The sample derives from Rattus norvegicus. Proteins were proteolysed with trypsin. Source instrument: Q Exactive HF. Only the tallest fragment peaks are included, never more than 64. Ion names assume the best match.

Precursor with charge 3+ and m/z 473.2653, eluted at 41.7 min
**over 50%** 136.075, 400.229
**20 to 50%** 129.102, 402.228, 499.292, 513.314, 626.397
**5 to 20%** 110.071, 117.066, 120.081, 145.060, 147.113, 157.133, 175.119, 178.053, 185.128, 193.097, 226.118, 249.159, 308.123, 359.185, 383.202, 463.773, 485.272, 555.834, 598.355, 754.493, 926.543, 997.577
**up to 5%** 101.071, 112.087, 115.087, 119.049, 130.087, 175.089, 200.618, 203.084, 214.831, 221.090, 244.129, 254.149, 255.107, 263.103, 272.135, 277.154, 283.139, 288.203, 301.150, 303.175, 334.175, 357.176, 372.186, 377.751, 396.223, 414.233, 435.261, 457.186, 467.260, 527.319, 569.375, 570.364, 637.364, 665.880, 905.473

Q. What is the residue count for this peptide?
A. 13 residues.

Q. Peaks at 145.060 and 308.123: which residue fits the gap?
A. The spacing of 163.063 matches tyrosine (Y), whose residue mass is 163.063.

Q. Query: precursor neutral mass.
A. 1416.774 Da, which is the difference m/z − 1.00728 multiplied by 3.

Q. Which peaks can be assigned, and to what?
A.
mz,ion
175.119,y1
303.175,y2
400.229,y3
200.618,y3^2
513.314,y4
626.397,y5
754.493,y6
377.751,y6^2
435.261,y7^2
926.543,y8
463.773,y8^2
997.577,y9
499.292,y9^2
555.834,y10^2
637.364,y11^2
665.880,y12^2
145.060,b2
308.123,b3
905.473,b9
383.202,y3-17
117.066,a2
467.260,prec-18^3
157.133,internal LA-28
185.128,internal LA
193.097,internal GY-28
221.090,internal GY
226.118,internal PQ
244.129,internal DK
249.159,internal YL-28
277.154,internal YL
301.150,internal GDK
334.175,internal GYL
357.176,internal LAGD
372.186,internal AGDK
414.233,internal GDKL
101.071,Imm-Q
112.087,Imm-R-17
136.075,Imm-Y

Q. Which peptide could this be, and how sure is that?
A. SGYLAGDKLLPQR - very high, 99%

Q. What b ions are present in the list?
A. b2, b3 and b9.

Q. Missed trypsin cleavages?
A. 1, after K8.

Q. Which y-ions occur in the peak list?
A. y1, y2, y3, y4, y5, y6, y7, y8, y9, y10, y11 and y12.

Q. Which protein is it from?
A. Moesin (Msn, O35763), residues 144 to 156.